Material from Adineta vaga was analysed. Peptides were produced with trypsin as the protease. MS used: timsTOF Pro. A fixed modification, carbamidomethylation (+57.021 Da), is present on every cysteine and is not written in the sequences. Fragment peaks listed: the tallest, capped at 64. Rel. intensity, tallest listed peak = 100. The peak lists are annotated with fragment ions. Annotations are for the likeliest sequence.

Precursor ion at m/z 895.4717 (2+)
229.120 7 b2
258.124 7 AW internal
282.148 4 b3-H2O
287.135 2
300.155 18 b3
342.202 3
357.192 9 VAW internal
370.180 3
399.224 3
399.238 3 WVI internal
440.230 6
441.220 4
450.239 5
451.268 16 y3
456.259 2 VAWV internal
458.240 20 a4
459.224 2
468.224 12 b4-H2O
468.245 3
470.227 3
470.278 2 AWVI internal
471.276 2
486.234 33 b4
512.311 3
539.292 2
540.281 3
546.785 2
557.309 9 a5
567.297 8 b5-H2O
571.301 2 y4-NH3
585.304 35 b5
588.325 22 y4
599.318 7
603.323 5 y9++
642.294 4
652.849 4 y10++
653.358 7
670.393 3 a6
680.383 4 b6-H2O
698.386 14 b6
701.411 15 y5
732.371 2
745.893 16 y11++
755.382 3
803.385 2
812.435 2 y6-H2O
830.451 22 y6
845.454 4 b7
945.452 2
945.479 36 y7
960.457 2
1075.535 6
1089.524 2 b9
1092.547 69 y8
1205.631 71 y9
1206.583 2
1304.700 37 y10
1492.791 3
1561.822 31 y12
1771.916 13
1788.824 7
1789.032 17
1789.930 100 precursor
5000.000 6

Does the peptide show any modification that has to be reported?
No modification to report.

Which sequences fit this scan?
EVAWVIFDEIHYLR
Posterior probability: 0.99

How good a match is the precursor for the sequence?
By calculation the m/z is 895.4672, which means an error of +5.0 ppm.

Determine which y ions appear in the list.
y3, y4, y5, y6, y7, y8, y9, y10, y11 and y12.

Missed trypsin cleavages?
Zero missed sites.

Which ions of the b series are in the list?
b2, b3, b4, b5, b6, b7 and b9.